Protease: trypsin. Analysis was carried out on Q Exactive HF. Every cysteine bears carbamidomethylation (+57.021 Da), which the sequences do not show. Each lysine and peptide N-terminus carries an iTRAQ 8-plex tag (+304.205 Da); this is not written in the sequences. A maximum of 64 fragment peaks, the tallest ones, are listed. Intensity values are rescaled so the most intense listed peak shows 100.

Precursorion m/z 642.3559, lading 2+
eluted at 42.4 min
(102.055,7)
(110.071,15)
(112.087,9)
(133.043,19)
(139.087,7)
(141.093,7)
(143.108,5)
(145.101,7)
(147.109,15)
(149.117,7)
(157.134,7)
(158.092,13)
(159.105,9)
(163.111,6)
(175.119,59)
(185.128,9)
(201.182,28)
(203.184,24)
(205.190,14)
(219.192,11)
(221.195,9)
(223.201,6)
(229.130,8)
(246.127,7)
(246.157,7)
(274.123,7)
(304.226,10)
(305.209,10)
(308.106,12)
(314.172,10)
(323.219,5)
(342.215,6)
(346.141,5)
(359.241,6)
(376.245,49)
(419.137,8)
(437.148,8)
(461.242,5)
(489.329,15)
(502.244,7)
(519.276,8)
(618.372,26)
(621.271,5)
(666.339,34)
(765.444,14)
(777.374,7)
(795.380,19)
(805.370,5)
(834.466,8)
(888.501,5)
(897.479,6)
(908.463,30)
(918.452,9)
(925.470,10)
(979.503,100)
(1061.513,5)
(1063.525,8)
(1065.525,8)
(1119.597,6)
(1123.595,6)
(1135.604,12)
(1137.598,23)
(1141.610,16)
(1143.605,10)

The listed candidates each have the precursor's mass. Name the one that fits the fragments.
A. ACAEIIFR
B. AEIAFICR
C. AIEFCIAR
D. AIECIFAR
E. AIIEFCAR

The answer is C, AIEFCIAR.

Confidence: 99%
Annotated peaks: 102.055 = imm(E), 112.087 = imm(R-NH3), 133.043 = imm(C(cam)), 158.092 = y(1)-NH3+, 175.119 = y(1)+, 229.130 = y(2)-NH3+, 246.157 = y(2)+, 342.215 = y(3)-NH3+, 359.241 = y(3)+, 376.245 = b(1)+, 419.137 = internal EFC-H2O, 437.148 = internal EFC, 489.329 = b(2)+, 502.244 = y(4)-NH3+, 519.276 = y(4)+, 618.372 = b(3)+, 666.339 = y(5)+, 765.444 = b(4)+, 777.374 = y(6)-H2O+, 795.380 = y(6)+, 897.479 = a(5)+, 908.463 = y(7)+, 925.470 = b(5)+